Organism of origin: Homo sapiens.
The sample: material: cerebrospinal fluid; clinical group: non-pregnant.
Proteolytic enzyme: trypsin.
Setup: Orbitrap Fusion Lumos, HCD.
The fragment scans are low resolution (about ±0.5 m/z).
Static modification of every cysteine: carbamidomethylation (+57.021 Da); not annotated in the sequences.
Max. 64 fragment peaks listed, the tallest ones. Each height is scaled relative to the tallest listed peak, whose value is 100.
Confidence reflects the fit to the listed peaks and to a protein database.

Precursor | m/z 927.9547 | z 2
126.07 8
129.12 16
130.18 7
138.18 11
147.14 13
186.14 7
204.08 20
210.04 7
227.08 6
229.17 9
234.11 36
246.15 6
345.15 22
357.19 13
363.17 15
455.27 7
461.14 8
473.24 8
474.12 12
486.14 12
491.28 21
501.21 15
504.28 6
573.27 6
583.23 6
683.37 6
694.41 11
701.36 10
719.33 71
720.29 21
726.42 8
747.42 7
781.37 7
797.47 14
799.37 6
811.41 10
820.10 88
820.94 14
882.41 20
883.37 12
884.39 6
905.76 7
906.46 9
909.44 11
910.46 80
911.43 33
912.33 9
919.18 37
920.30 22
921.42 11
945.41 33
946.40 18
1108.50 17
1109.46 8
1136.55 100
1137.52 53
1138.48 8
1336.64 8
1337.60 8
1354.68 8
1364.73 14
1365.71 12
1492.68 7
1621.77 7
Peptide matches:
1. TDGARPQALPEPMQESK, probability 99%
Elemental formula: C77H127N23O28S; Theoretical neutral mass: 1853.8942 Da; Precursor error: +0.4 ppm; Explained intensity: 69%; Backbone bonds with an ion: 12 of 16; Protein match: Chromogranin-A (CHGA, P10645); Organism: Homo sapiens; Neutral mass: 1853.895 Da; Peptide ends: one end was not made by the enzyme; Residues whose order the peaks leave open: T1-D2, G3-A4, P6-Q7, P12-M13
Interpreted peaks: 147.14 is y1, 234.11 is y2, 363.17 is y3, 491.28 is y4, 719.33 is y6, 945.41 is y8, 1354.68 is y12, 820.10 is y15(2+), 345.15 is b4, 501.21 is b5, 726.42 is b7, 797.47 is b8, 910.46 is b9, 504.28 is b10(2+), 1136.55 is b11, 1364.73 is b13, 1492.68 is b14, 129.12 is y1-H2O, 474.12 is y4-NH3, 701.36 is y6-H2O, 246.15 is a3, 1336.64 is y12-H2O or a13, 919.18 is parent-H2O(2+), 720.29 is y6+i, 911.43 is b9+i, 946.40 is y8+i, 1137.52 is b11+i, 1365.71 is b13+i